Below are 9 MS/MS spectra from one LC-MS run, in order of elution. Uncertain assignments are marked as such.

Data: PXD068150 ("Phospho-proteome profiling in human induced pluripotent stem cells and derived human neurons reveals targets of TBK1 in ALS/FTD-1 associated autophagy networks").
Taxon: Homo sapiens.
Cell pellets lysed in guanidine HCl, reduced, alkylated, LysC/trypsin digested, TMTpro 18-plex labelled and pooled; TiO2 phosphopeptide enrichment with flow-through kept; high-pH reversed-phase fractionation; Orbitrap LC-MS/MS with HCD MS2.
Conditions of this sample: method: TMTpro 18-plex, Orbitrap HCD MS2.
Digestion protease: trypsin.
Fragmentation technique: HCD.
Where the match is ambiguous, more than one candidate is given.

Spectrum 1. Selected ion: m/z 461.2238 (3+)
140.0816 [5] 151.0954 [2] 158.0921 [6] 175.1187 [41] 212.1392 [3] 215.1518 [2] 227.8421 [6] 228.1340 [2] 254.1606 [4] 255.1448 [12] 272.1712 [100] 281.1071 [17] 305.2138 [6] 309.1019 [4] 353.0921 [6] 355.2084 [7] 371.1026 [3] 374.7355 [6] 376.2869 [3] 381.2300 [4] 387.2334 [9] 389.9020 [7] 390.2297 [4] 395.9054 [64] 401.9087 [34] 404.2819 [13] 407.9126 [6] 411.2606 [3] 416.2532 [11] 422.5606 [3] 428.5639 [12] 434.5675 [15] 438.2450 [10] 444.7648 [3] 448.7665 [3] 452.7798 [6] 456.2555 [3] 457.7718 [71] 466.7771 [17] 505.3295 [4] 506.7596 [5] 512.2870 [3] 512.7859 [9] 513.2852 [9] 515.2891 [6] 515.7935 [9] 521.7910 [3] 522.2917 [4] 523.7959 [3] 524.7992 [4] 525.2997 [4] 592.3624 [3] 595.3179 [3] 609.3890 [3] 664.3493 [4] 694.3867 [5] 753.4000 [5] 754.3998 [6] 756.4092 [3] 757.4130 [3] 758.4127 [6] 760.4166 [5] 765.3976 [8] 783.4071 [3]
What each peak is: y2 272.1712 | y1 175.1187 | b1 404.2819 | y2-NH3 255.1448 | p-H3PO4+++ 428.5639 | b5-H3PO4++ 416.2532 | y3-H3PO4 355.2084 | b4++ 374.7355 | y1-NH3 158.0921 | tag ion 305.2138 | b6-H3PO4++ 506.7596 | b2 505.3295 | y2-H2O 254.1606 | b3 592.3624 | a1 376.2869
Possible sequences: {"[TMTpro]-VTSRT[Phospho]T[Phospho]PR": "55%", "[TMTpro]-VTS[Phospho]RTT[Phospho]PR": "40%"}

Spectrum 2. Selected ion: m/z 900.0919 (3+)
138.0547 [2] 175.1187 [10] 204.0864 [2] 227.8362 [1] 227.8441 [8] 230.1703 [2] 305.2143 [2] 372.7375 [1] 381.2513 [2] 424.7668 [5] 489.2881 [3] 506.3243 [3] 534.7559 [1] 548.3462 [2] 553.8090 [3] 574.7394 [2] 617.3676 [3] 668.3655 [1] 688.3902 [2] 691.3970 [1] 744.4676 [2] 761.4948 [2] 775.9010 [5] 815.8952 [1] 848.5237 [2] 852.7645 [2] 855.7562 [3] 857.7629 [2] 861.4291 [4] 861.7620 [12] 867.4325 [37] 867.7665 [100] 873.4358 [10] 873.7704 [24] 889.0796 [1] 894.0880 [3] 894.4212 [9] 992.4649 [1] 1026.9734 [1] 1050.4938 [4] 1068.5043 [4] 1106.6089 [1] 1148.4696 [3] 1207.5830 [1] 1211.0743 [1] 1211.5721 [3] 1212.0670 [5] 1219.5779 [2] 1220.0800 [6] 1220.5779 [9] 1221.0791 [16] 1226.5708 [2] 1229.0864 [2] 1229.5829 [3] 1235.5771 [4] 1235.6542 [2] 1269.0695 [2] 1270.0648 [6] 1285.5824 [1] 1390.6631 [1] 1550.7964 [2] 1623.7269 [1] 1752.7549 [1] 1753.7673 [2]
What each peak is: p-H3PO4+++ iso1 867.7665 | p-H3PO4+++ 867.4325 | y1 175.1187 | p-NH3+++ 894.4212 | y11++ 775.9010 | y5++ 424.7668 | b7-H3PO4 1050.4938 | y6++ 489.2881 | p-H2O+++ 894.0880 | b3-H3PO4 617.3676 | b7 1148.4696 | y7++ 553.8090 | y5 848.5237 | y4 761.4948 | y4++ 381.2513 | y11 1550.7964 | b13-H3PO4 iso1 1753.7673 | b2 548.3462 | y4-NH3 744.4676 | tag ion 305.2143 | y8 1235.6542 | b7++ 574.7394 | b13-H3PO4 1752.7549 | y7 1106.6089 | y16-H3PO4++ 1026.9734 | y4-NH3++ 372.7375 | b12-H3PO4 1623.7269 | y15++ 992.4649
Possible sequences: {"[TMTpro]-SRS[Phospho]TC[Carbamidomethyl]GDSEVEEESPGK[TMTpro]R": "90%", "[TMTpro]-SRST[Phospho]C[Carbamidomethyl]GDSEVEEESPGK[TMTpro]R": "5%"}

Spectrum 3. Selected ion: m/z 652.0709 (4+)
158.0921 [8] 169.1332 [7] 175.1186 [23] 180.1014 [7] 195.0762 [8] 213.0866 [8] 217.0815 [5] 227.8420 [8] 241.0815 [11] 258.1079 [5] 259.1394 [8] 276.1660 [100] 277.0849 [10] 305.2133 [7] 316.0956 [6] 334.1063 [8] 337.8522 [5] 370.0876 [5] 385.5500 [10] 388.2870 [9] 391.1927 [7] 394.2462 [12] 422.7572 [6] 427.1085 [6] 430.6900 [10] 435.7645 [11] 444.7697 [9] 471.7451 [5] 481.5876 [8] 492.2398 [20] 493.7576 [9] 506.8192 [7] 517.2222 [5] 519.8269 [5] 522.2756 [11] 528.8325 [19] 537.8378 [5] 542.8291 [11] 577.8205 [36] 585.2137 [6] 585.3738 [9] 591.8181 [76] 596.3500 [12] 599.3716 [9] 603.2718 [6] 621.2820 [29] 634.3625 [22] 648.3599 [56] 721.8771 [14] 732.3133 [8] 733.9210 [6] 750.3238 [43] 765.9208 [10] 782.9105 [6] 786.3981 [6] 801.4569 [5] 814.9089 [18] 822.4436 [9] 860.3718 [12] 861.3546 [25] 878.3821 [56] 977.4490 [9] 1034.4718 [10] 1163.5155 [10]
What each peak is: y2 276.1660 | b7++ 591.8181 | b8++ 648.3599 | y7 878.3821 | y6 750.3238 | y5 621.2820 | y7-NH3 861.3546 | y1 175.1186 | y4 492.2398 | b11++ 814.9089 | b9++ 721.8771 | y7-H2O 860.3718 | b4-H3PO4++ 394.2462 | b7-H3PO4++ 542.8291 | internal-M[Oxidation]E 277.0849 | b11-H3PO4++ 765.9208 | y9 1034.4718 | y7-H2O++ 430.6900 | y10 1163.5155 | y8 977.4490 | b5-H3PO4++ 444.7697 | b8-H3PO4++ 599.3716 | b5++ 493.7576 | internal-M[Oxidation]EG 334.1063 | y2-NH3 259.1394 | b9+++ 481.5876 | y1-NH3 158.0921 | y6-H2O 732.3133 | y3 391.1927 | tag ion 305.2133 | b10++ 786.3981 | y5-H2O 603.2718 | internal-M[Oxidation]EG-H2O 316.0956 | internal-TD 217.0815 | internal-QE 258.1079
Possible sequences: {"[TMTpro]-RRTS[Phospho]TPVIM[Oxidation]EGVQEETDTR": "55%", "[TMTpro]-RRT[Phospho]STPVIM[Oxidation]EGVQEETDTR": "25%", "[TMTpro]-RRTST[Phospho]PVIM[Oxidation]EGVQEETDTR": "15%"}

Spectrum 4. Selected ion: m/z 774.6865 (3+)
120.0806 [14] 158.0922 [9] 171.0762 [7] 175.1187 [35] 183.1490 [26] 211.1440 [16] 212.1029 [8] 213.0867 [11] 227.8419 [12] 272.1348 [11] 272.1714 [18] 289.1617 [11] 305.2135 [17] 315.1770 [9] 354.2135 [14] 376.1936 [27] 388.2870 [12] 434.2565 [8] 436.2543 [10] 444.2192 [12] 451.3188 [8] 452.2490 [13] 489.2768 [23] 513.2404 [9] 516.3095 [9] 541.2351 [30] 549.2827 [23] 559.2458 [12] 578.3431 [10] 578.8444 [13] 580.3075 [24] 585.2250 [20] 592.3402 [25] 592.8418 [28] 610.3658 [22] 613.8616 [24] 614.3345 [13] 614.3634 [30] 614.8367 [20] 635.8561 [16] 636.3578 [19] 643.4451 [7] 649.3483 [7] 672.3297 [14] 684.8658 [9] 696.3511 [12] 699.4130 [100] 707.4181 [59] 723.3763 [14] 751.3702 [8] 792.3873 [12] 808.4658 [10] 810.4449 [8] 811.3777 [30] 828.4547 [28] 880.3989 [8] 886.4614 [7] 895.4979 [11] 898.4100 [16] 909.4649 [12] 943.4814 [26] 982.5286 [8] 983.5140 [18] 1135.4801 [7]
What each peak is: y6 707.4181 | y1 175.1187 | b4 811.3777 | b2 549.2827 | y5 610.3658 | y2 272.1714 | tag ion 305.2135 | b5 898.4100 | y6++ 354.2135 | imm. F 120.0806 | b3 696.3511 | y8 895.4979 | internal-PPLQ 436.2543 | y7 808.4658 | y1-NH3 158.0922 | b1 434.2565 | y9 982.5286 | b5-H2O 880.3989
Possible sequences: {"[TMTpro]-EDFDSTS[Phospho]SSSSTPPLQPR": "35%", "[TMTpro]-EDFDSTSS[Phospho]SSSTPPLQPR": "25%", "[TMTpro]-EDFDSTSSS[Phospho]SSTPPLQPR": "25%", "[TMTpro]-EDFDST[Phospho]SSSSSTPPLQPR": "10%"}

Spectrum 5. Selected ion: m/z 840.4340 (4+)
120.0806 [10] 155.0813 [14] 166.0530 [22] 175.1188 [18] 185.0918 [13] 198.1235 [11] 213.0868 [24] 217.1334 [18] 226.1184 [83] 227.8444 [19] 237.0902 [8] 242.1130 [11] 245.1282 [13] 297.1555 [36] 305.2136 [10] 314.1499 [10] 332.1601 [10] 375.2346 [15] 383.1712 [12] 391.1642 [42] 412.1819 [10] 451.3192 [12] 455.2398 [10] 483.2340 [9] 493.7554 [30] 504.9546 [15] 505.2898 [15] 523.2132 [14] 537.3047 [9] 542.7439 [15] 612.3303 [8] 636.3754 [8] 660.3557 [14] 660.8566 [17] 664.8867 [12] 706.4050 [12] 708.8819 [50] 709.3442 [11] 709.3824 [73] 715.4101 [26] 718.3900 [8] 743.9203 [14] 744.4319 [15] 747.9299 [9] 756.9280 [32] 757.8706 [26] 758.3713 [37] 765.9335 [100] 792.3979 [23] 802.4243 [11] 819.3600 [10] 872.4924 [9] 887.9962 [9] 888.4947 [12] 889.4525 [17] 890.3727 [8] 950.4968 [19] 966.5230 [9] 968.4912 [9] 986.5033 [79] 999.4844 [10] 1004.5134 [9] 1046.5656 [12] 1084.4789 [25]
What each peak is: b10++ 765.9335 | y10-H3PO4 986.5033 | b10-H2O++ 756.9280 | y10-H3PO4++ 493.7554 | b9++ 715.4101 | y10 1084.4789 | y8-H3PO4 792.3979 | y1 175.1188 | y9-H3PO4 889.4525 | y10++ 542.7439 | b8++ 664.8867 | b9-H2O++ 706.4050 | b12++ iso1 888.4947 | internal-PGS 242.1130 | internal-PFS 332.1601 | imm. F 120.0806 | internal-PFS-H2O 314.1499 | tag ion 305.2136 | b12++ 887.9962 | b7++ 636.3754 | y8 890.3727
Possible sequences: {"[TMTpro]-SK[TMTpro]VSSSSGTTPFSSAAALPPGSYAS[Phospho]LGR": "55%", "[TMTpro]-SK[TMTpro]VSSSSGTTPFSSAAALPPGS[Phospho]YASLGR": "35%"}

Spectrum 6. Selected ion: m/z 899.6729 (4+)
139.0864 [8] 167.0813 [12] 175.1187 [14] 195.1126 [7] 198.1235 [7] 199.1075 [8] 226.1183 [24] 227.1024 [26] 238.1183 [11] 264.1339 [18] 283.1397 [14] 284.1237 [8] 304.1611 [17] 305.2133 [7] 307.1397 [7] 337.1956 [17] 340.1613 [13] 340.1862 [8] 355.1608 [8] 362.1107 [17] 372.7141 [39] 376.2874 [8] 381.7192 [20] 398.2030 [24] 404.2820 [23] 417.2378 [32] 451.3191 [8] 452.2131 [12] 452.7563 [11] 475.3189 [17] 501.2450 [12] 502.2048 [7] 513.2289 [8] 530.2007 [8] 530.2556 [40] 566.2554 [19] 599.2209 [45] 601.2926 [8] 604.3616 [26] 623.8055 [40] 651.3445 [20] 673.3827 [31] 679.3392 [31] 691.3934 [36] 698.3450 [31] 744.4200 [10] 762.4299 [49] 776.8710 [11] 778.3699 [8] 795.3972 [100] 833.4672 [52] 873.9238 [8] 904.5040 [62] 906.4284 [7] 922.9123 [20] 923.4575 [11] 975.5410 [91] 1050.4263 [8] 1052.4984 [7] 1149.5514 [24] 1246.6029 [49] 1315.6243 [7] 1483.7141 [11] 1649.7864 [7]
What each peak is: y7 795.3972 | b8 975.5410 | b7 904.5040 | b6 833.4672 | b5 762.4299 | y11 1246.6029 | y4 530.2556 | y11++ 623.8055 | b4 691.3934 | y6 698.3450 | b4-H2O 673.3827 | b3 604.3616 | internal-PE 227.1024 | y7++ 398.2030 | internal-PQ 226.1183 | y10 1149.5514 | b1 404.2820 | y17-H3PO4++ 922.9123 | internal-PQGGPE 566.2554 | internal-PPS[Phospho] 362.1107 | b2 475.3189 | y2 304.1611 | y1 175.1187 | internal-PQG 283.1397 | internal-PQGG 340.1613 | internal-PPEQ 452.2131 | y8 923.4575 | y14-H3PO4 1483.7141 | b5-H2O 744.4200 | y7-NH3 778.3699 | y4-NH3 513.2289 | internal-PPS[Phospho]PA 530.2007 | y5 601.2926 | a1 376.2874 | internal-PE-CO 199.1075 | internal-PEL 340.1862 | internal-PEQ 355.1608 | internal-GPE 284.1237 | tag ion 305.2133 | y8-NH3 906.4284 | y12-H3PO4 1315.6243 | internal-PP 195.1126 | y9 1052.4984 | internal-PQ-CO 198.1235
Possible sequences: {"[TMTpro]-VAESAAAAPQGGPELPPS[Phospho]PAS[Phospho]PPEQPPAPEER": "99%"}

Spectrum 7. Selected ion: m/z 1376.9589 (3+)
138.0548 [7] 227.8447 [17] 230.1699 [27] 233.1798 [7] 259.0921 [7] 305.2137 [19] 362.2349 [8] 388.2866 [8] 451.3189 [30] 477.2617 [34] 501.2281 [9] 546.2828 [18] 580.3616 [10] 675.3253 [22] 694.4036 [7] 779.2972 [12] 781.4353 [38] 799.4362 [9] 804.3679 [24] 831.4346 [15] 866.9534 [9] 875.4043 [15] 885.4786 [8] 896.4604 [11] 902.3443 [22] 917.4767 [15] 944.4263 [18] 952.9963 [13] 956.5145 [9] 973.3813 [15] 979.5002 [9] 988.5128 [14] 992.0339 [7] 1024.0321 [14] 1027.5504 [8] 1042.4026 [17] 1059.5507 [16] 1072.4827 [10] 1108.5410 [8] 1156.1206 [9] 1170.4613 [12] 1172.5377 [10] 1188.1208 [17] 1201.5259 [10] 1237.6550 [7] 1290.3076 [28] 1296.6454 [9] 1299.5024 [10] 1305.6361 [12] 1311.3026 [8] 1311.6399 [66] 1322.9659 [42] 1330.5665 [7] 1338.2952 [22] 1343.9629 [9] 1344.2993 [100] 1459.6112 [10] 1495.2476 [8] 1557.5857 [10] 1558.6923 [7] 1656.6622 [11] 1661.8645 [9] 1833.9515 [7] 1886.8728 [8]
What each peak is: p-H3PO4+++ 1344.2993 | y4 781.4353 | b2 477.2617 | y1 451.3189 | b5-H3PO4 804.3679 | b4-H3PO4 675.3253 | b5 902.3443 | tag ion 305.2137 | b3-H3PO4 546.2828 | b7-H3PO4 1042.4026 | y18++ 1188.1208 | y15++ 1059.5507 | y9++ 831.4346 | y11++ 917.4767 | b6 973.3813 | b6-H3PO4 875.4043 | y14++ 1024.0321 | y13++ 988.5128 | y12++ 952.9963 | b9-H3PO4 1170.4613 | y5 896.4604 | b13-H3PO4 1656.6622 | b12-H3PO4 1557.5857 | b10-H3PO4 1299.5024 | y7 1172.5377 | y2 580.3616 | y13-H2O++ 979.5002 | y9 1661.8645 | y9-CH4SO++ 799.4362 | y13-CH4SO++ 956.5145 | y18-CH4SO++ 1156.1206 | y10++ 866.9534 | y7-CH4SO 1108.5410 | y24++ 1495.2476 | y15-CH4SO++ 1027.5504 | b1 362.2349 | y11-CH4SO++ 885.4786 | internal-EE 259.0921 | y3 694.4036 | y11 1833.9515 | y19++ 1237.6550 | y14-CH4SO++ 992.0339
Possible sequences: {"[TMTpro]-GDS[Phospho]EEAS[Phospho]GAEEEVGTVAAAATAGK[TMTpro]EM[Oxidation]DSNEK[TMTpro]": "99%"}

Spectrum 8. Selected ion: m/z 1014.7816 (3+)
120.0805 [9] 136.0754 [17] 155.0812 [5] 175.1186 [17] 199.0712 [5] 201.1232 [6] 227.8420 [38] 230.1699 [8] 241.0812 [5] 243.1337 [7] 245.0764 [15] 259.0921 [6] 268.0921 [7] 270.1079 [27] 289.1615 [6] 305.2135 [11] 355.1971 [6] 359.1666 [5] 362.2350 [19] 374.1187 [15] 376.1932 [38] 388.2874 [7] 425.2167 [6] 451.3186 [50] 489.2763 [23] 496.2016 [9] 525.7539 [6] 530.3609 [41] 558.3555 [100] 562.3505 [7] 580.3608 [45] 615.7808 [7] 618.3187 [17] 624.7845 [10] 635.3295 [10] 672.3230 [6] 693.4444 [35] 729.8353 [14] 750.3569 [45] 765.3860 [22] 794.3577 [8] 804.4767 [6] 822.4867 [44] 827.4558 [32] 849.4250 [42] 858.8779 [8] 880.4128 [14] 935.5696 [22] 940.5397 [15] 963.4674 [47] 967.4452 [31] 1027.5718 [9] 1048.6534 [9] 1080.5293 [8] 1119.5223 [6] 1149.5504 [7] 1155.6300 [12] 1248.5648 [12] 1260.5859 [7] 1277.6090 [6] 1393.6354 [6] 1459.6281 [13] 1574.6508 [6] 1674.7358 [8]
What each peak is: b3 558.3555 | a3 530.3609 | y3 376.1932 | b6 827.4558 | y8 967.4452 | internal-PGD 270.1079 | y4 489.2763 | y6 765.3860 | b1 362.2350 | y5 618.3187 | y1 175.1186 | b7 940.5397 | y7 880.4128 | b9 1155.6300 | tag ion 305.2135 | b8 1027.5718 | imm. F 120.0805 | y9 1080.5293 | y10-H3PO4 1149.5504 | y11-H3PO4 1277.6090 | y2 289.1615 | y3-NH3 359.1666
Possible sequences: {"[TMTpro]-GPVPGDLSQTS[Phospho]EDQS[Phospho]LSDFEISNR": "70%", "[TMTpro]-GPVPGDLSQT[Phospho]SEDQS[Phospho]LSDFEISNR": "30%"}

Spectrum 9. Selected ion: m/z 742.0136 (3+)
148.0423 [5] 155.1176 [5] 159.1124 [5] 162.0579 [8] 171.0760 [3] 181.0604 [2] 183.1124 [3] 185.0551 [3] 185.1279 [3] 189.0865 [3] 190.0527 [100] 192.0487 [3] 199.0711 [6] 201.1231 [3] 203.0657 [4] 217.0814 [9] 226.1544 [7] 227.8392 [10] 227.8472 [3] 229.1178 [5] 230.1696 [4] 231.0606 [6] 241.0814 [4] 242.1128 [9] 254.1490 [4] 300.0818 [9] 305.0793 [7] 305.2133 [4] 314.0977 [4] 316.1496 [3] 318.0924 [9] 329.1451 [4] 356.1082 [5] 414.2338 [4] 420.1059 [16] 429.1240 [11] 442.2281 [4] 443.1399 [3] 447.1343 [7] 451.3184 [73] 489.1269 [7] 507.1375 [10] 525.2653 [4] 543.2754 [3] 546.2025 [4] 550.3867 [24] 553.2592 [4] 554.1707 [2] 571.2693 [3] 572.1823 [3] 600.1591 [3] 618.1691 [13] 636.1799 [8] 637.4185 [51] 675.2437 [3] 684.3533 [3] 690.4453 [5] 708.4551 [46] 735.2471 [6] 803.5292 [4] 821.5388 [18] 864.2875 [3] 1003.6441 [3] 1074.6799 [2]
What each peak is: b1 190.0527 | y1 451.3184 | y3 637.4185 | y4 708.4551 | y2 550.3867 | y5 821.5388 | b3 420.1059 | b5-H2O 618.1691 | b4 507.1375 | internal-DDS 318.0924 | internal-SE 217.0814 | internal-DDS-H2O 300.0818 | a1 162.0579 | b5 636.1799 | internal-DDSE 447.1343 | b4-H2O 489.1269 | b2 305.0793 | internal-SE-H2O 199.0711 | internal-DD 231.0606 | b6 735.2471 | b3-CH4SO 356.1082 | internal-EV 229.1178 | y4-H2O 690.4453 | internal-DS 203.0657 | tag ion 305.2133 | y5-H2O 803.5292 | b2-CH4SO 241.0814 | y7-H3PO4 1003.6441 | internal-ST-H2O 171.0760 | internal-LA 185.1279 | b5-CH4SO 572.1823 | internal-DS-H2O 185.0551 | internal-SEV 316.1496 | internal-ST 189.0865 | b7 864.2875 | b4-CH4SO 443.1399 | internal-EV-CO 201.1231 | y8-H3PO4 1074.6799
Possible sequences: {"[Acetyl]-M[Oxidation]DDSEVESTAS[Phospho]ILASVK[TMTpro]": "80%", "[Acetyl]-M[Oxidation]DDSEVES[Phospho]TASILASVK[TMTpro]": "10%", "[Acetyl]-M[Oxidation]DDSEVEST[Phospho]ASILASVK[TMTpro]": "5%"}